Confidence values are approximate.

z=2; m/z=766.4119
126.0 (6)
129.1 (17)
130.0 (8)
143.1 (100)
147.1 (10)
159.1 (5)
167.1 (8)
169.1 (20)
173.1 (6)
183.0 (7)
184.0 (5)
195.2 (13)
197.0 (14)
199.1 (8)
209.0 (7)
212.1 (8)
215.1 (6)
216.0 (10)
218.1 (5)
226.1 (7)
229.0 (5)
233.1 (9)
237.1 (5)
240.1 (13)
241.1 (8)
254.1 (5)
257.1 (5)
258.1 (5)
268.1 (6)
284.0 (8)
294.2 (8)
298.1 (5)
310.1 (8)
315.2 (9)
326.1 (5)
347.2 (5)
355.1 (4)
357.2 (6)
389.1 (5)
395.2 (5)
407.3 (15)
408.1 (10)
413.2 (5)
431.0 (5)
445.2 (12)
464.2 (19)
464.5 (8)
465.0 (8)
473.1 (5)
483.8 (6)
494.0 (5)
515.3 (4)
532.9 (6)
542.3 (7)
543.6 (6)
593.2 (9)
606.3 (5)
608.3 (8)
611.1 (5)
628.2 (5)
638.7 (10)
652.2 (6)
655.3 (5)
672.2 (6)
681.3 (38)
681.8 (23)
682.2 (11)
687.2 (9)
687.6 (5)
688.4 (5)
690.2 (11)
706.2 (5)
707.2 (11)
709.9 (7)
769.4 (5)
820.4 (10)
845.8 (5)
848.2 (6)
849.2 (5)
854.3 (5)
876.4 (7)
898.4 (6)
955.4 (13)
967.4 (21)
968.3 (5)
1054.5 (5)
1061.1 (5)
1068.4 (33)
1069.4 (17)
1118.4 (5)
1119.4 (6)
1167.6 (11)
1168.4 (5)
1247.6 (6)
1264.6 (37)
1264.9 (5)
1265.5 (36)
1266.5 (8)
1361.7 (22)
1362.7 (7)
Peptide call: [Carbamidomethyl]-IPPVTFINEGPYK
Reliability: 75%
Precursor neutral mass: 1530.809 Da
Peak annotations: a1 143.1, y12^2+ 681.3, y11 1264.6, y9 1068.4, y12 1361.7, y8 967.4, y4 or b4 464.2, y9 isotope 1069.4, y1-H2O 129.1, y3 407.3, a2 240.1, y6 707.2, y6-NH3 690.2, y10 1167.6, y7 820.4, y1 147.1, y5 593.2, y2 310.1, y12 isotope 1362.7, y11-NH3 1247.6, b2 268.1, b3-H2O 347.2, y10 isotope 1168.4, y3-H2O 389.1, y8 isotope 968.3

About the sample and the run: The digest was prepared with trypsin. Precursors were fragmented using HCD. MS2 resolution: low (0.5 m/z tolerance).